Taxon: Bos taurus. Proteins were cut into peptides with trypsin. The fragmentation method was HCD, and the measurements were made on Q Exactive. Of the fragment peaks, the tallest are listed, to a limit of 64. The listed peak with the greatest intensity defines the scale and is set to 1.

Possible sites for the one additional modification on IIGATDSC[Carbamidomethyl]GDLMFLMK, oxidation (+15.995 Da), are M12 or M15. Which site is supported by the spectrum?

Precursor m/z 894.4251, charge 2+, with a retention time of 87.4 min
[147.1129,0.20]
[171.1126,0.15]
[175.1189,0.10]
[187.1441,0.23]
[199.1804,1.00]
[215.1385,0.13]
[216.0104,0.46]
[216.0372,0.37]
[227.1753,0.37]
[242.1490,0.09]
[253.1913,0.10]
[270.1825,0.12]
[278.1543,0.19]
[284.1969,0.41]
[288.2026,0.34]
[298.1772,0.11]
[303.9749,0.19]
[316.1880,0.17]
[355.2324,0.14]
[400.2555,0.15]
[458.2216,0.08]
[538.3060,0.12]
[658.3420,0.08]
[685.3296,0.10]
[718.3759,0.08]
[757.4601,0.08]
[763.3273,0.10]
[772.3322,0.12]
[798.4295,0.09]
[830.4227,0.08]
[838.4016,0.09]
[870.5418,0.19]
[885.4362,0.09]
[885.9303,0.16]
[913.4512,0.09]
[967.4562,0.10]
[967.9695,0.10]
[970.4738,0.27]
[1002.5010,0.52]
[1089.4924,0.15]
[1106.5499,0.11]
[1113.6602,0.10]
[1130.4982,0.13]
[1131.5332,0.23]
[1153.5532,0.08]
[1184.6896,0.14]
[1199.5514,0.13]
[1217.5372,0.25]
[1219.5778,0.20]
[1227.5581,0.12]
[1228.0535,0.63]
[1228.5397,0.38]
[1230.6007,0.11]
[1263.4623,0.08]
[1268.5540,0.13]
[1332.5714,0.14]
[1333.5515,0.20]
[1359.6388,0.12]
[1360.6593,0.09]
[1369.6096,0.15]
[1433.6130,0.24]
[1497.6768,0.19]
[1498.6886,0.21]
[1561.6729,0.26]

On the basis of y2 at 278.1543 and y4 at 538.3060, the site that fits is M12, not M15. The modification is assigned to M12: IIGATDSC[Carbamidomethyl]GDLM[Oxidation]FLMK.

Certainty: firm
Peak identities: 147.1129 is y1, 278.1543 is y2, 538.3060 is y4, 798.4295 is y6, 913.4512 is y7, 970.4738 is y8, 1130.4982 is y9, 1217.5372 is y10, 1332.5714 is y11, 1433.6130 is y12, 1561.6729 is y14, 227.1753 is b2, 284.1969 is b3, 355.2324 is b4, 658.3420 is b7, 1369.6096 is y12-64, 1497.6768 is y14-64, 772.3322 is y14-18^2, 199.1804 is a2, 242.1490 is int IGA, 1498.6886 is y14-64 13C